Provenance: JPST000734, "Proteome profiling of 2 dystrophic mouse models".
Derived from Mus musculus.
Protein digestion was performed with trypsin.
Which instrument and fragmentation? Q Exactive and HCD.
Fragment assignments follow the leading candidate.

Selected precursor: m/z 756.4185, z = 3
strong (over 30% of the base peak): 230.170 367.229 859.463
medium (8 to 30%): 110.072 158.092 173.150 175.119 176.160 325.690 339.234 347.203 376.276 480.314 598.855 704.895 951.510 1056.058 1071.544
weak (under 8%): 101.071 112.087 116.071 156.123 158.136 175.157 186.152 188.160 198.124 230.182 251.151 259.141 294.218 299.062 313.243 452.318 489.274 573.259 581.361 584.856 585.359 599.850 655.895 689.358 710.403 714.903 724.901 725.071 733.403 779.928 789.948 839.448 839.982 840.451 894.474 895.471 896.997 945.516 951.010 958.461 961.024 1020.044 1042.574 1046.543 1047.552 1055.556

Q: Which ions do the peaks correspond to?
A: Imm-H (110.072), Imm-R-NH3 (112.087), y(1)-NH3 (158.092), y(1) (175.119), tag ion (230.170), y(2)-NH3 (259.141), a(1) (339.234), y(3) (347.203), b(1) (367.229), a(2) (452.318), b(2) (480.314), y(5)-NH3 (573.259), b(3) (581.361), b(6)++ (598.855), y(6) (689.358), b(8)++ (704.895), b(4) (710.403), y(11)++ (714.903), b(9)++ (733.403), b(10)++ (789.948), b(5) (839.448), y(8) (859.463), y(14)++ (894.474), y(15)++ (951.010), b(13)++ (961.024), y(10) (1071.544)

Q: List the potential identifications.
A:
1. [TMT6plex]-HLTEEK[TMT6plex]PDGLVNEATR	0.99

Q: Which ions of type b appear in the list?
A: b1, b2, b3, b4, b5, b6, b8, b9, b10 and b13.

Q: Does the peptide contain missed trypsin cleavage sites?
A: No missed sites.

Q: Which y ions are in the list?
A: y1, y3, y6, y8, y10, y11, y14 and y15.